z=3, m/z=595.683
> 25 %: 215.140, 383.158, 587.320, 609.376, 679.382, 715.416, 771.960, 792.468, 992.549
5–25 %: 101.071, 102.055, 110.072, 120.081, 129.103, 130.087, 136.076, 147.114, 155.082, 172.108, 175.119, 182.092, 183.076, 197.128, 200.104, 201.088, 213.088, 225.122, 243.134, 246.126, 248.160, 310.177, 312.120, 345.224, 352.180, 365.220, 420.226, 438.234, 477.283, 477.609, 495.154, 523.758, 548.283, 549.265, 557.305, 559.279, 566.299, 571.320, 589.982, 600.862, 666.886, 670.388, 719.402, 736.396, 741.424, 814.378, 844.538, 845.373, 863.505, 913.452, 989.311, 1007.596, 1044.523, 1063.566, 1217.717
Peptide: EILPDPIYKNRVVTK
How sure: 0.99
Other contenders: none in contention
PTMs: none
Formula: C82H137N21O23
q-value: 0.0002
Protein: Small ribosomal subunit protein uS7 (rpsG, A0A8S0XVA0)
Position in protein: 11-25
Taxon: Acididesulfobacillus acetoxydans
Stretches of unproven order: E1-I2, P6-I7, K9-V13
Matched peaks: 102.055 is a1 | 129.103 is y1-H2O | 130.087 is y1-NH3 | 136.076 is immonium Y | 147.114 is y1 | 215.140 is a2 | 225.122 is b2-H2O | 243.134 is b2 | 248.160 is y2 | 600.862 is y10-NH3^2+ | 609.376 is y10^2+ | 666.886 is y11^2+ | 715.416 is y12^2+ | 771.960 is y13^2+ | 844.538 is y7 | 1007.596 is y8 | 1217.717 is y10

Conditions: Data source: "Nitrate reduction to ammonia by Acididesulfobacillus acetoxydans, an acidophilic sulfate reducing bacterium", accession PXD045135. In terms of species, the sample is from Acididesulfobacillus acetoxydans. Recorded for this sample: strain: DSM 29876; material: cells; medium: anoxic basal medium with glycerol and yeast extract; time: mid-exponential phase; treatment: nitrate as electron acceptor (20 mM nitrate). Digested with trypsin. MS instrument: Orbitrap Exploris 480 | fragmentation: HCD.